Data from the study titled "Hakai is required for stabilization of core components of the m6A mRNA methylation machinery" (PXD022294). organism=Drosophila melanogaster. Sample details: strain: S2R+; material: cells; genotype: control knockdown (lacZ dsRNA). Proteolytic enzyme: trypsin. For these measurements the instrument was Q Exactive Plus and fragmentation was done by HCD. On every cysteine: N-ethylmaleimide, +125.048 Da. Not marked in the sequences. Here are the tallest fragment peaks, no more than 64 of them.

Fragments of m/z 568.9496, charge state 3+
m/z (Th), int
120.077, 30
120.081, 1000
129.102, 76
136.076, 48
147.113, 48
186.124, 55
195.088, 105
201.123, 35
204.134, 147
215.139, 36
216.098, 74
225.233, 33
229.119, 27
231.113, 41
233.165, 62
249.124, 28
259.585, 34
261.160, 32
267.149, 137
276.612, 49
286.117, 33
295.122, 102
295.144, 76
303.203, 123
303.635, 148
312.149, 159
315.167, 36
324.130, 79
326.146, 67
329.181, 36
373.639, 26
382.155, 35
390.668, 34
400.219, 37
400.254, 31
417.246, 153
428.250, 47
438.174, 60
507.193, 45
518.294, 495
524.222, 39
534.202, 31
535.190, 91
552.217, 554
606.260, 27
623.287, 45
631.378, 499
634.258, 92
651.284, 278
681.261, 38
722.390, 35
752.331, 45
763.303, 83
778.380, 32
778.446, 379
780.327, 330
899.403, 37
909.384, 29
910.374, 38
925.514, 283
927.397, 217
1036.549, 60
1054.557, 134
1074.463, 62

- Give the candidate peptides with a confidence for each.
    GHENNVEFFLTNVGK (99%)

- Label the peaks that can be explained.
  120.081  F immonium
129.102  y1-H2O+
147.113  y1+
186.124  y2-H2O+
195.088  b2+
201.123  int(VE-CO)
204.134  y2+
215.139  int(LT)
216.098  int(TN)
229.119  int(VE)
233.165  int(FL-CO)
261.160  int(FL)
267.149  int(FF-CO)
276.612  b5++
295.144  int(FF)
303.203  y3+
315.167  int(TNV)
324.130  b3+
326.146  b6++
329.181  int(LTN)
382.155  b7-NH3++
390.668  b7++
400.219  y4-NH3+
417.246  y4+
428.250  int(LTNV)
438.174  b4+
518.294  y5+
524.222  a5+
534.202  b5-H2O+
535.190  b5-NH3+
552.217  b5+
623.287  a6+
631.378  y6+
634.258  b6-NH3+
651.284  b6+
752.331  a7+
763.303  b7-NH3+
778.446  y7+
780.327  b7+
899.403  a8+
909.384  b8-H2O+
910.374  b8-NH3+
925.514  y8+
927.397  b8+
1036.549  y9-H2O+
1054.557  y9+
1074.463  b9+

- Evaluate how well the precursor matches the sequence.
  Theoretical m/z 568.9495; mass error +0.1 ppm.

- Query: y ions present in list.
  y1, y2, y3, y4, y5, y6, y7, y8 and y9.